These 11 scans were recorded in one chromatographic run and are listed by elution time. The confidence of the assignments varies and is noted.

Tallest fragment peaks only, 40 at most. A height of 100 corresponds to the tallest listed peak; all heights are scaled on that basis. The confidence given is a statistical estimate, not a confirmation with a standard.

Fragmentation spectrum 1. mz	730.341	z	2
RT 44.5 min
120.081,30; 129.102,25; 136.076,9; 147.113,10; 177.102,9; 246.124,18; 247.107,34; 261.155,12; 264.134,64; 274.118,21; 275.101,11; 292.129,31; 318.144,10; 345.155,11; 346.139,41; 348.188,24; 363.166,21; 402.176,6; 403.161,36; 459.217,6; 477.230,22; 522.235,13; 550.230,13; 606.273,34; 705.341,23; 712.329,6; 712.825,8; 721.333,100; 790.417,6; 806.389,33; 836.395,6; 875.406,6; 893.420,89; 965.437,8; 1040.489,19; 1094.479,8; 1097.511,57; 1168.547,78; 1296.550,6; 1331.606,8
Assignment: QYAGFSTVEESNK
Confidence in the match: near certain
Calculated mass: 1458.6627 Da; Cleavages seen: 12 of 12; Order taken from the database: none
Assignments:
120.081,30 Imm-F; 129.102,25 y1-H2O+; 136.076,9 Imm-Y; 147.113,10 y1+; 177.102,9 n/a; 246.124,18 n/a; 247.107,34 n/a; 261.155,12 y2+; 264.134,64 a2+; 274.118,21 b2-H2O+; 275.101,11 b2-NH3+; 292.129,31 b2+; 318.144,10 n/a; 345.155,11 b3-H2O+; 346.139,41 b3-NH3+; 348.188,24 y3+; 363.166,21 b3+; 402.176,6 b4-H2O+; 403.161,36 b4-NH3+; 459.217,6 y4-H2O+; 477.230,22 y4+; 522.235,13 n/a; 550.230,13 b5-NH3+; 606.273,34 y5+; 705.341,23 y6+; 712.329,6 n/a; 712.825,8 n/a; 721.333,100 precursor-H2O++; 790.417,6 n/a; 806.389,33 y7+; 836.395,6 b8-H2O+; 875.406,6 y8-H2O+; 893.420,89 y8+; 965.437,8 b9-H2O+; 1040.489,19 y9+; 1094.479,8 b10-H2O+; 1097.511,57 y10+; 1168.547,78 y11+; 1296.550,6 n/a; 1331.606,8 y12+

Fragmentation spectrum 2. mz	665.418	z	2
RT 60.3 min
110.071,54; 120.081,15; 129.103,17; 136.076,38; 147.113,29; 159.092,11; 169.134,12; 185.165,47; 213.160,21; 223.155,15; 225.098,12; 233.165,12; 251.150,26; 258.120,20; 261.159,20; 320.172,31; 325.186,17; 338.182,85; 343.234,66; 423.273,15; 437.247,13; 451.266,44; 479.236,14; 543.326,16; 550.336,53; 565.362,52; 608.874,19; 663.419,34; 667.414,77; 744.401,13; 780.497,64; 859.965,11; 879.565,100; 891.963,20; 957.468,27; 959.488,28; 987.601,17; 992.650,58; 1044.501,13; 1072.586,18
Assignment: ISHLVLPVQPVK
Confidence in the match: near certain
Calculated mass: 1328.8180 Da; Cleavages seen: 8 of 11; Order taken from the database: P7-Q9, P10-V11
Assignments:
110.071,54 Imm-H; 120.081,15 n/a; 129.103,17 y1-H2O+; 136.076,38 n/a; 147.113,29 y1+; 159.092,11 n/a; 169.134,12 n/a; 185.165,47 internal-LV-CO; 213.160,21 internal-LV; 223.155,15 internal-HL-CO; 225.098,12 internal-SH; 233.165,12 n/a; 251.150,26 internal-HL; 258.120,20 n/a; 261.159,20 n/a; 320.172,31 b3-H2O+; 325.186,17 internal-PVQ; 338.182,85 b3+; 343.234,66 y3+; 423.273,15 a4+; 437.247,13 internal-SHLV; 451.266,44 b4+; 479.236,14 n/a; 543.326,16 n/a; 550.336,53 b5+; 565.362,52 y10++; 608.874,19 y11++; 663.419,34 b6+; 667.414,77 y6+; 744.401,13 n/a; 780.497,64 y7+; 859.965,11 n/a; 879.565,100 y8+; 891.963,20 n/a; 957.468,27 n/a; 959.488,28 n/a; 987.601,17 b9+; 992.650,58 y9+; 1044.501,13 n/a; 1072.586,18 n/a

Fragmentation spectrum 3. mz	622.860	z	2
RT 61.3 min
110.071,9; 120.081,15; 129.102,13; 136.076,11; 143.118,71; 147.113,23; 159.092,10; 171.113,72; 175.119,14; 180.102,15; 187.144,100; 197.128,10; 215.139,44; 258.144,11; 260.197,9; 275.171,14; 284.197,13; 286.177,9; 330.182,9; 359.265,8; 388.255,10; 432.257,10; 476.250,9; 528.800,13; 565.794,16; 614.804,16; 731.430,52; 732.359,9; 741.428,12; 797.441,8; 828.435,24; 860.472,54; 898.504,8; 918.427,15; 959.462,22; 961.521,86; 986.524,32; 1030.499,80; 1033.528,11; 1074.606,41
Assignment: AVLTEGTDVVIK
Confidence in the match: near certain
Calculated mass: 1243.7024 Da; Cleavages seen: 7 of 11; Order taken from the database: A1-V2, G6-V9
Assignments:
110.071,9 n/a; 120.081,15 n/a; 129.102,13 y1-H2O+; 136.076,11 n/a; 143.118,71 a2+; 147.113,23 y1+; 159.092,10 n/a; 171.113,72 b2+; 175.119,14 n/a; 180.102,15 n/a; 187.144,100 internal-LT-CO; 197.128,10 internal-LT-H2O; 215.139,44 internal-LT; 258.144,11 n/a; 260.197,9 y2+; 275.171,14 n/a; 284.197,13 b3+; 286.177,9 n/a; 330.182,9 n/a; 359.265,8 y3+; 388.255,10 n/a; 432.257,10 n/a; 476.250,9 n/a; 528.800,13 y10-H2O++; 565.794,16 n/a; 614.804,16 n/a; 731.430,52 y7+; 732.359,9 n/a; 741.428,12 n/a; 797.441,8 n/a; 828.435,24 n/a; 860.472,54 y8+; 898.504,8 n/a; 918.427,15 n/a; 959.462,22 n/a; 961.521,86 y9+; 986.524,32 n/a; 1030.499,80 n/a; 1033.528,11 n/a; 1074.606,41 y10+

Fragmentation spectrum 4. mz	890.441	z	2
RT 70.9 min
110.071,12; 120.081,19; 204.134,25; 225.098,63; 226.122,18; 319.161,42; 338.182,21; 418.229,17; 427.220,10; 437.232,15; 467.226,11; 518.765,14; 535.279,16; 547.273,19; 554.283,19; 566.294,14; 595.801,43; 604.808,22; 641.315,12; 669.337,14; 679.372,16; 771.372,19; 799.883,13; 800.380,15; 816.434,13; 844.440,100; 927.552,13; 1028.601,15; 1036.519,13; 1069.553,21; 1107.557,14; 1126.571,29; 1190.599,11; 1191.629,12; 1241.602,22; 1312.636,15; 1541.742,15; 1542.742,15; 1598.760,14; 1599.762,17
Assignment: TEGGEDYTGATVIEPLK
Confidence in the match: toss-up
Assignments:
110.071,12 n/a; 120.081,19 n/a; 204.134,25 n/a; 225.098,63 n/a; 226.122,18 n/a; 319.161,42 n/a; 338.182,21 n/a; 418.229,17 n/a; 427.220,10 n/a; 437.232,15 n/a; 467.226,11 n/a; 518.765,14 n/a; 535.279,16 n/a; 547.273,19 n/a; 554.283,19 n/a; 566.294,14 n/a; 595.801,43 n/a; 604.808,22 n/a; 641.315,12 n/a; 669.337,14 n/a; 679.372,16 n/a; 771.372,19 n/a; 799.883,13 n/a; 800.380,15 n/a; 816.434,13 n/a; 844.440,100 n/a; 927.552,13 y9+; 1028.601,15 y10+; 1036.519,13 n/a; 1069.553,21 n/a; 1107.557,14 n/a; 1126.571,29 n/a; 1190.599,11 n/a; 1191.629,12 n/a; 1241.602,22 n/a; 1312.636,15 n/a; 1541.742,15 n/a; 1542.742,15 n/a; 1598.760,14 n/a; 1599.762,17 n/a

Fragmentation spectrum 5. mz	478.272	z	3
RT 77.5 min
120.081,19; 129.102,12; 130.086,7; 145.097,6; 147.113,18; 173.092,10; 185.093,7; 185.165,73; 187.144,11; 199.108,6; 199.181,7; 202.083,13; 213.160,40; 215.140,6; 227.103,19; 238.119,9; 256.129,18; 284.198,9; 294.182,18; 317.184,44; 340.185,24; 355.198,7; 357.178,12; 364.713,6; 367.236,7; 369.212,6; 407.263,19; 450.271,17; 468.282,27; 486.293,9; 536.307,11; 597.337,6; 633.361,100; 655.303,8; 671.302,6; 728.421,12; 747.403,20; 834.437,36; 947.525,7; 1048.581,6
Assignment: IVATTLSNPELFK
Confidence in the match: near certain
Calculated mass: 1431.7973 Da; Cleavages seen: 10 of 12; Order taken from the database: I1-V2
Assignments:
120.081,19 Imm-F; 129.102,12 y1-H2O+; 130.086,7 y1-NH3+; 145.097,6 internal-AT-CO; 147.113,18 y1+; 173.092,10 internal-AT; 185.093,7 n/a; 185.165,73 a2+; 187.144,11 internal-TL-CO; 199.108,6 internal-PE-CO; 199.181,7 n/a; 202.083,13 internal-SN; 213.160,40 b2+; 215.140,6 internal-TL; 227.103,19 internal-PE; 238.119,9 n/a; 256.129,18 n/a; 284.198,9 b3+; 294.182,18 y2+; 317.184,44 y5++; 340.185,24 internal-PEL; 355.198,7 n/a; 357.178,12 n/a; 364.713,6 n/a; 367.236,7 b4-H2O+; 369.212,6 n/a; 407.263,19 y3+; 450.271,17 n/a; 468.282,27 b5-H2O+; 486.293,9 b5+; 536.307,11 y4+; 597.337,6 n/a; 633.361,100 y5+; 655.303,8 n/a; 671.302,6 n/a; 728.421,12 n/a; 747.403,20 y6+; 834.437,36 y7+; 947.525,7 y8+; 1048.581,6 n/a

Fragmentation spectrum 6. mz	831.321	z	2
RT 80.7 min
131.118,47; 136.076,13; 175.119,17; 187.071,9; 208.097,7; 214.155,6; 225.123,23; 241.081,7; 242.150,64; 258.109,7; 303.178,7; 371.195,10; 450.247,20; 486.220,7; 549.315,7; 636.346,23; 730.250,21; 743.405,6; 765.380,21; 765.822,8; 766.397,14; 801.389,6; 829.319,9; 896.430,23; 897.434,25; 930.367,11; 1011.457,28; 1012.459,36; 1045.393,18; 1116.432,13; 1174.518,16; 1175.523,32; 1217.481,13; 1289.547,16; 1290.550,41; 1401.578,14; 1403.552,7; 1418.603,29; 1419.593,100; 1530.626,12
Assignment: EEGETADTVGC[Methylthio]C[Methylthio]SLR
Confidence in the match: very likely
Calculated mass: 1660.6201 Da; Cleavages seen: 8 of 14; Order taken from the database: G3-E4, G10-L14
Assignments:
131.118,47 n/a; 136.076,13 n/a; 175.119,17 y1+; 187.071,9 n/a; 208.097,7 n/a; 214.155,6 n/a; 225.123,23 n/a; 241.081,7 b2-H2O+; 242.150,64 n/a; 258.109,7 n/a; 303.178,7 n/a; 371.195,10 n/a; 450.247,20 n/a; 486.220,7 n/a; 549.315,7 n/a; 636.346,23 n/a; 730.250,21 y6+; 743.405,6 n/a; 765.380,21 n/a; 765.822,8 n/a; 766.397,14 n/a; 801.389,6 n/a; 829.319,9 y7+; 896.430,23 n/a; 897.434,25 n/a; 930.367,11 y8+; 1011.457,28 n/a; 1012.459,36 n/a; 1045.393,18 y9+; 1116.432,13 y10+; 1174.518,16 n/a; 1175.523,32 n/a; 1217.481,13 y11+; 1289.547,16 n/a; 1290.550,41 n/a; 1401.578,14 n/a; 1403.552,7 y13+; 1418.603,29 n/a; 1419.593,100 n/a; 1530.626,12 n/a

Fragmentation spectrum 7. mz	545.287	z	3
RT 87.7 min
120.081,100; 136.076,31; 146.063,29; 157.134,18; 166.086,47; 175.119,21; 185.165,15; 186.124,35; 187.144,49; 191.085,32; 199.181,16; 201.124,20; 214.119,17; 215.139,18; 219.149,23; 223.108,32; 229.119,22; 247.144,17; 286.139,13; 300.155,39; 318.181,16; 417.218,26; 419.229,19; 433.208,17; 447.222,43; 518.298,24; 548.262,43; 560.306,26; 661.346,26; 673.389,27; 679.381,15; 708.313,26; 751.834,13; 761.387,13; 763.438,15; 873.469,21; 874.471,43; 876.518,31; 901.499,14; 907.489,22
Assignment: SYSGPQIDILIDQGK
Confidence in the match: very likely
Calculated mass: 1632.8359 Da; Cleavages seen: 4 of 14; Order taken from the database: S1-I7, D8-I9, D12-K15
Assignments:
120.081,100 n/a; 136.076,31 Imm-Y; 146.063,29 n/a; 157.134,18 n/a; 166.086,47 n/a; 175.119,21 n/a; 185.165,15 n/a; 186.124,35 y2-H2O+; 187.144,49 n/a; 191.085,32 n/a; 199.181,16 n/a; 201.124,20 n/a; 214.119,17 n/a; 215.139,18 n/a; 219.149,23 n/a; 223.108,32 a2+; 229.119,22 n/a; 247.144,17 n/a; 286.139,13 n/a; 300.155,39 n/a; 318.181,16 n/a; 417.218,26 n/a; 419.229,19 n/a; 433.208,17 n/a; 447.222,43 y4+; 518.298,24 n/a; 548.262,43 n/a; 560.306,26 y5+; 661.346,26 n/a; 673.389,27 y6+; 679.381,15 n/a; 708.313,26 n/a; 751.834,13 n/a; 761.387,13 n/a; 763.438,15 n/a; 873.469,21 n/a; 874.471,43 n/a; 876.518,31 n/a; 901.499,14 y8+; 907.489,22 n/a

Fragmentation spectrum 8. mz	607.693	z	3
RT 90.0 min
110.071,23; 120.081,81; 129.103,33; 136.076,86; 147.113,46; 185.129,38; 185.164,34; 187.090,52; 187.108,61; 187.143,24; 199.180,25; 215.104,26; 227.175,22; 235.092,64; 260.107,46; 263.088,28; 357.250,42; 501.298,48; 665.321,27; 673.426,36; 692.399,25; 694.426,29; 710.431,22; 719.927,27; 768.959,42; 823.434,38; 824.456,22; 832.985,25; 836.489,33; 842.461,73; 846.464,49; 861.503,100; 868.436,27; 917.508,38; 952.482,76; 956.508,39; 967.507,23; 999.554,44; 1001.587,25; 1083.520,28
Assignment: VGQVIRVIC[Methylthio]ILSHPIK
Confidence in the match: very likely
Calculated mass: 1820.0529 Da; Cleavages seen: 7 of 15; Order taken from the database: V4-I8, C9-I10, L11-H13, P14-I15
Assignments:
110.071,23 Imm-H; 120.081,81 n/a; 129.103,33 a2+; 136.076,86 n/a; 147.113,46 y1+; 185.129,38 n/a; 185.164,34 n/a; 187.090,52 n/a; 187.108,61 n/a; 187.143,24 n/a; 199.180,25 n/a; 215.104,26 n/a; 227.175,22 n/a; 235.092,64 n/a; 260.107,46 n/a; 263.088,28 n/a; 357.250,42 y3+; 501.298,48 n/a; 665.321,27 n/a; 673.426,36 n/a; 692.399,25 n/a; 694.426,29 y6+; 710.431,22 n/a; 719.927,27 n/a; 768.959,42 y13++; 823.434,38 n/a; 824.456,22 n/a; 832.985,25 y14++; 836.489,33 n/a; 842.461,73 n/a; 846.464,49 n/a; 861.503,100 y15++; 868.436,27 n/a; 917.508,38 n/a; 952.482,76 n/a; 956.508,39 y8+; 967.507,23 n/a; 999.554,44 n/a; 1001.587,25 n/a; 1083.520,28 n/a

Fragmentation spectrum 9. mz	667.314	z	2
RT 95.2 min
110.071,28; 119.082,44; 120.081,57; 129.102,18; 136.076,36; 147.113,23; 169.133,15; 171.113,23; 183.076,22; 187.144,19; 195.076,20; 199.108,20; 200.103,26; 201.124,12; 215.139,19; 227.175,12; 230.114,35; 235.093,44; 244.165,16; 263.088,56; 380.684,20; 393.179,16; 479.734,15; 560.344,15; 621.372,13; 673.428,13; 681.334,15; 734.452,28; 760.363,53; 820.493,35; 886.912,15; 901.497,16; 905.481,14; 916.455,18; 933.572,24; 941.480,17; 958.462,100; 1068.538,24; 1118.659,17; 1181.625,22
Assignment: C[Methylthio]LLPTPDEFPR
Confidence in the match: very likely
Calculated mass: 1332.6206 Da; Cleavages seen: 3 of 10; Order taken from the database: C1-L2, P4-T5, P6-R11
Assignments:
110.071,28 n/a; 119.082,44 n/a; 120.081,57 Imm-F; 129.102,18 n/a; 136.076,36 n/a; 147.113,23 n/a; 169.133,15 n/a; 171.113,23 n/a; 183.076,22 n/a; 187.144,19 n/a; 195.076,20 n/a; 199.108,20 n/a; 200.103,26 n/a; 201.124,12 n/a; 215.139,19 n/a; 227.175,12 n/a; 230.114,35 n/a; 235.093,44 a2+; 244.165,16 n/a; 263.088,56 b2+; 380.684,20 y6++; 393.179,16 n/a; 479.734,15 y8++; 560.344,15 n/a; 621.372,13 n/a; 673.428,13 n/a; 681.334,15 n/a; 734.452,28 n/a; 760.363,53 y6+; 820.493,35 n/a; 886.912,15 n/a; 901.497,16 n/a; 905.481,14 n/a; 916.455,18 n/a; 933.572,24 n/a; 941.480,17 n/a; 958.462,100 y8+; 1068.538,24 n/a; 1118.659,17 n/a; 1181.625,22 n/a

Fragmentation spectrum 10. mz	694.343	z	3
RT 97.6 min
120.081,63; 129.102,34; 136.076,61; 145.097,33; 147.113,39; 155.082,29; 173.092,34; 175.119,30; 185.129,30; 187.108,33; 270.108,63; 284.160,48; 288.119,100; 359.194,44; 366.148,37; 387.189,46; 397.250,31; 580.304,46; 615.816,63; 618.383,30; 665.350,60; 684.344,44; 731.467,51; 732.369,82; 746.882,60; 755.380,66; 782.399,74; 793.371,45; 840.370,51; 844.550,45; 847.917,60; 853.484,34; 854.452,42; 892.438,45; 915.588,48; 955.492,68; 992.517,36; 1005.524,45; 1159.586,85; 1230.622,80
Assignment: ATDVMAYVAGFTVAHDVSAR
Confidence in the match: near certain
Calculated mass: 2080.0048 Da; Cleavages seen: 13 of 19; Order taken from the database: A1-T2, G10-F11, H15-A19
Assignments:
120.081,63 Imm-F; 129.102,34 n/a; 136.076,61 Imm-Y; 145.097,33 a2+; 147.113,39 n/a; 155.082,29 b2-H2O+; 173.092,34 b2+; 175.119,30 y1+; 185.129,30 n/a; 187.108,33 internal-VS; 270.108,63 b3-H2O+; 284.160,48 n/a; 288.119,100 b3+; 359.194,44 a4+; 366.148,37 internal-MAY; 387.189,46 b4+; 397.250,31 n/a; 580.304,46 n/a; 615.816,63 y12++; 618.383,30 n/a; 665.350,60 y13++; 684.344,44 y6+; 731.467,51 n/a; 732.369,82 n/a; 746.882,60 y14++; 755.380,66 y7+; 782.399,74 y15++; 793.371,45 n/a; 840.370,51 n/a; 844.550,45 n/a; 847.917,60 y16++; 853.484,34 n/a; 854.452,42 y8+; 892.438,45 n/a; 915.588,48 n/a; 955.492,68 y9+; 992.517,36 n/a; 1005.524,45 n/a; 1159.586,85 y11+; 1230.622,80 y12+
Probably co-isolated: TDEQALLSSILAK [z=2] - y1+ 147.113, y6+ 618.383, y7+ 731.467, y8+ 844.550, y9+ 915.588

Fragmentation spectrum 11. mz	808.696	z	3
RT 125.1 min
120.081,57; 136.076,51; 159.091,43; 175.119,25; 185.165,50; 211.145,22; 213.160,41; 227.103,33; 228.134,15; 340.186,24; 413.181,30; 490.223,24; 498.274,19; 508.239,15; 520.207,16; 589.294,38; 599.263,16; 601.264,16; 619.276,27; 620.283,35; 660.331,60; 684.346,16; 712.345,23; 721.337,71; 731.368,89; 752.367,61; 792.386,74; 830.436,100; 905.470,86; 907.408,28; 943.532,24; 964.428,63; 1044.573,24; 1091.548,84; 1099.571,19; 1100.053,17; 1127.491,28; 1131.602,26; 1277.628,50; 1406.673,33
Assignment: LVTSPC[Methylthio]C[Methylthio]IVTSTYGWTANMER
Confidence in the match: very likely
Calculated mass: 2423.0452 Da; Cleavages seen: 7 of 20; Order taken from the database: L1-V2, T3-T12, A17-E20
Assignments:
120.081,57 n/a; 136.076,51 Imm-Y; 159.091,43 Imm-W; 175.119,25 y1+; 185.165,50 a2+; 211.145,22 n/a; 213.160,41 b2+; 227.103,33 n/a; 228.134,15 n/a; 340.186,24 n/a; 413.181,30 n/a; 490.223,24 n/a; 498.274,19 n/a; 508.239,15 n/a; 520.207,16 n/a; 589.294,38 n/a; 599.263,16 n/a; 601.264,16 n/a; 619.276,27 n/a; 620.283,35 y5+; 660.331,60 n/a; 684.346,16 n/a; 712.345,23 n/a; 721.337,71 y6+; 731.368,89 n/a; 752.367,61 n/a; 792.386,74 n/a; 830.436,100 n/a; 905.470,86 n/a; 907.408,28 y7+; 943.532,24 n/a; 964.428,63 y8+; 1044.573,24 n/a; 1091.548,84 n/a; 1099.571,19 n/a; 1100.053,17 n/a; 1127.491,28 y9+; 1131.602,26 n/a; 1277.628,50 n/a; 1406.673,33 n/a

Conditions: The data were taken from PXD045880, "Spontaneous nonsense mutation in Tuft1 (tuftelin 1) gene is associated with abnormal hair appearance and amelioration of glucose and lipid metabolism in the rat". The sample originates from Rattus norvegicus. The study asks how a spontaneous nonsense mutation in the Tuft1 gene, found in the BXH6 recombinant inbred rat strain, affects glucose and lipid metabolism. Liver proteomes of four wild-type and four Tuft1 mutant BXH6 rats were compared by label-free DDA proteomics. Sample details: strain: BXH6 recombinant inbred; material: liver; genotype: wild type. Proteolytic enzyme: trypsin. Precursors were fragmented using HCD; instrument: Orbitrap Exploris 480.